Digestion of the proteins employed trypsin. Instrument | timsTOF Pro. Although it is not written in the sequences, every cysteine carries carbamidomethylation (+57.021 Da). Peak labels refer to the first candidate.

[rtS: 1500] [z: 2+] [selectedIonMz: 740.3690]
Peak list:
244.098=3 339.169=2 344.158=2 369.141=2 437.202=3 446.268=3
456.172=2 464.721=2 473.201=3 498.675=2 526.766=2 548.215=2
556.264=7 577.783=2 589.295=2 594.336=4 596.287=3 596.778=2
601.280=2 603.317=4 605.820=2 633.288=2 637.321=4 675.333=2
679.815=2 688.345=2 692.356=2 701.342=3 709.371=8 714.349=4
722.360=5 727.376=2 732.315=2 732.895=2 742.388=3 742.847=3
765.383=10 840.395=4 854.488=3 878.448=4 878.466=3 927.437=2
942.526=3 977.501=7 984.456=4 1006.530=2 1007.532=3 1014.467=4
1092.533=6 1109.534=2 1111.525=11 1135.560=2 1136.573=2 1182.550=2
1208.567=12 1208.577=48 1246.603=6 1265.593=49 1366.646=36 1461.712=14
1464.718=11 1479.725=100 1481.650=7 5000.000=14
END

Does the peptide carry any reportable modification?
Modifications to report: none.

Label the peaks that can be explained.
[(339.169, "int GPPS"), (556.264, "y9(2+)"), (594.336, "y4"), (596.287, "y10-17(2+)"), (709.371, "y5"), (840.395, "y6"), (927.437, "y7"), (1014.467, "b10"), (1111.525, "y9"), (1208.577, "y10"), (1265.593, "y11"), (1366.646, "y12"), (1479.725, "precursor")]

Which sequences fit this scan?
- ITGPPSSMDQYKR, confident, 99%

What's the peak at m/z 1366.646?
At m/z 1366.646: y12, corresponding to the last 12 residues (TGPPSSMDQYKR), charge 1+.

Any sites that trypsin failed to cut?
The enzyme failed to cut after K12, giving a count of 1.